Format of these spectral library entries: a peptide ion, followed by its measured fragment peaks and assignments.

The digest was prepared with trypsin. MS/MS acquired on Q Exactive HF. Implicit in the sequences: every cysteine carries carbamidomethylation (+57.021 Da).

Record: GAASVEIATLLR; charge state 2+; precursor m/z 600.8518
155.080: 8
175.118: 22 y1
185.163: 2
187.106: 2 internal SV
200.102: 10 b3
201.122: 10
240.133: 2
267.147: 20
269.123: 15 b4-H2O
287.133: 6 b4
288.201: 9 y2
297.154: 9
368.191: 14 b5-H2O
459.253: 15
502.332: 20 y4
573.368: 52 y5
591.336: 6
686.451: 48 y6
815.493: 100 y7
905.466: 6
914.560: 29 y8
1001.589: 24 y9
Reliability: very high

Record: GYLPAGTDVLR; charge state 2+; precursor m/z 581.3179
143.117: 12
157.132: 12
169.096: 4 internal PA
171.112: 7
173.127: 4
175.118: 27 y1
185.127: 7
185.163: 37 internal VL-CO
193.096: 32 a2
213.158: 13 internal VL
221.090: 40 b2
226.081: 17
243.107: 38
288.201: 14 y2
387.268: 31 y3
414.729: 78 y8²⁺
428.284: 7
601.399: 9
620.337: 4
660.363: 35 y6
705.403: 4
731.402: 24 y7
820.453: 46
828.451: 100 y8
919.523: 35
948.483: 37
Reliability: very high